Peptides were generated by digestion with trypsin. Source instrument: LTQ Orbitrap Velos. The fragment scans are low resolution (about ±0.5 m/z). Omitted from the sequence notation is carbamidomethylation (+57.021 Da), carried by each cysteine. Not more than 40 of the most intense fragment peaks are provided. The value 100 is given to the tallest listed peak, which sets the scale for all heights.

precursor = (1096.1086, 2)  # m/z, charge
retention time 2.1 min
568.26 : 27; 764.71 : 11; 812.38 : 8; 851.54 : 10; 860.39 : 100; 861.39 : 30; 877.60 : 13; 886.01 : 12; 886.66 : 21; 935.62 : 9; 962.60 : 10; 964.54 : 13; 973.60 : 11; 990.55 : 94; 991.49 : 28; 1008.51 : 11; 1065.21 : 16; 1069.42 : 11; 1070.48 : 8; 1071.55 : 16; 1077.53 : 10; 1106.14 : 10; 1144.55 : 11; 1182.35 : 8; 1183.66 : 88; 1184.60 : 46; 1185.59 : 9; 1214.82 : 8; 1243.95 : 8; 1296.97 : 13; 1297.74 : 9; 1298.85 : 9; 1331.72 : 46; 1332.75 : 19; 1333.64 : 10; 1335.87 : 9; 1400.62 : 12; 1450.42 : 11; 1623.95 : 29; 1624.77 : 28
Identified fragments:
  860.39 y7
  973.60 y8
  1183.66 y10
  1623.95 y14
  812.38 y14^2
  886.01 y15^2
  935.62 y16^2
  568.26 b5
  1008.51 b9
  1331.72 b12
  990.55 b9-H2O
  1077.53 a10
  861.39 y7 isotope
  1184.60 y10 isotope
  1332.75 b12 isotope
  1624.77 y14 isotope
Possible sequences:
#1 [-17.0265]-QPLVFPETLPLLPALEQFR 90%
Modified residues: cyclisation to pyroglutamate on the N-terminus; Elemental formula: C106H163N23O27; Intensity explained: 67%; Bond coverage: 6 of 18; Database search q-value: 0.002; Precursor neutral mass: 2190.203 Da